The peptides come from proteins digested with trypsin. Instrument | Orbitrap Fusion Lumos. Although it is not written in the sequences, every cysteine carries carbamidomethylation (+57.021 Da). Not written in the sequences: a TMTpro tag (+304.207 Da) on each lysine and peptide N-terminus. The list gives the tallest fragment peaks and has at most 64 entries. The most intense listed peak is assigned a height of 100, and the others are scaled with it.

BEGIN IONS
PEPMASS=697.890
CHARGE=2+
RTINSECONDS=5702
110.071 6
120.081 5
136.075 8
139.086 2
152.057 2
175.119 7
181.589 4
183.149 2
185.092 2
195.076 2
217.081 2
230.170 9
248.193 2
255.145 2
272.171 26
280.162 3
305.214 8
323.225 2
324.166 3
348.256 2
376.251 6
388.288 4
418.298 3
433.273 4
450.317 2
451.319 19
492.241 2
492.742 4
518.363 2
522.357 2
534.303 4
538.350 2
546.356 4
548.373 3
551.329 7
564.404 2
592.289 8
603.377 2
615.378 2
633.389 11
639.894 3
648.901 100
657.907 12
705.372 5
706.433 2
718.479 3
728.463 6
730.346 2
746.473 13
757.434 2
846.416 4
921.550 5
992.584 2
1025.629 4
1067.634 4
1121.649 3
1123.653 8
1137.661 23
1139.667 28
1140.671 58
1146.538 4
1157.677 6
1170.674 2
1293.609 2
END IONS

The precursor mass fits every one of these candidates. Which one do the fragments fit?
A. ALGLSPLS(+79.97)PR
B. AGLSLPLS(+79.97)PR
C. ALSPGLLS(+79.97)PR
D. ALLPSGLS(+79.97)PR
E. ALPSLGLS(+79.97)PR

B, peptide AGLSLPLS(+79.97)PR. Tally of matched b and y ions: 5 for A, 7 for B, 3 for C, 3 for D and 3 for E.

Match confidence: 99%
Interpreted peaks: y1 175.12, y2-NH3 255.15, y2 272.17, cleaved tag 305.21, a1 348.26, b1 376.25, b2 433.27, a3 518.36, b3 546.36, y5-H3PO4 551.33, b4-H2O 615.38, b4 633.39, precursor-H3PO4^2 648.90, a5 718.48, b5-H2O 728.46, b5 746.47, y9-H3PO4 921.55, b8-H3PO4 1025.63